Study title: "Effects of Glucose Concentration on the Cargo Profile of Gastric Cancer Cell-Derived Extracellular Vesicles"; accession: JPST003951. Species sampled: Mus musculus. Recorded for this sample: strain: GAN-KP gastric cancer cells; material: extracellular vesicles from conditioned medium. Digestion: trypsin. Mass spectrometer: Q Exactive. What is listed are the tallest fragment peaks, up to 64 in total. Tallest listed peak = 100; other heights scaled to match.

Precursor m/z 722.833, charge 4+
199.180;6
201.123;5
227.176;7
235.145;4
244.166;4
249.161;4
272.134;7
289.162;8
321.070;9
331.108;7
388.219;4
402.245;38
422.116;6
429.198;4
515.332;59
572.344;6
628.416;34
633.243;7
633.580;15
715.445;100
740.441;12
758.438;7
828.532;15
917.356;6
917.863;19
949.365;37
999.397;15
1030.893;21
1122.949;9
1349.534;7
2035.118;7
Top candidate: C[+57.0215]C[+57.0215]TKPESERM[+15.9949]PC[+57.0215]TEDYLSLILNR
ID confidence: 0.90
Mods: carbamidomethylation on C1, carbamidomethylation on C2, oxidation on M10 and carbamidomethylation on C12
Calculated mass: 2887.2973 Da
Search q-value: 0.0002
Neutral mass: 2887.303 Da
Fragment assignments: y6 = 715.445; y4 = 515.332; y3 = 402.245; b15²⁺ = 949.365; y5 = 628.416; b16²⁺ = 1030.893; y7 = 828.532; b15³⁺ iso1 = 633.580; b2 = 321.070; y2 = 289.162; y2-NH3 = 272.134; b15³⁺ = 633.243; LI internal = 227.176; LI-CO internal = 199.180; b3 = 422.116; LS internal = 201.123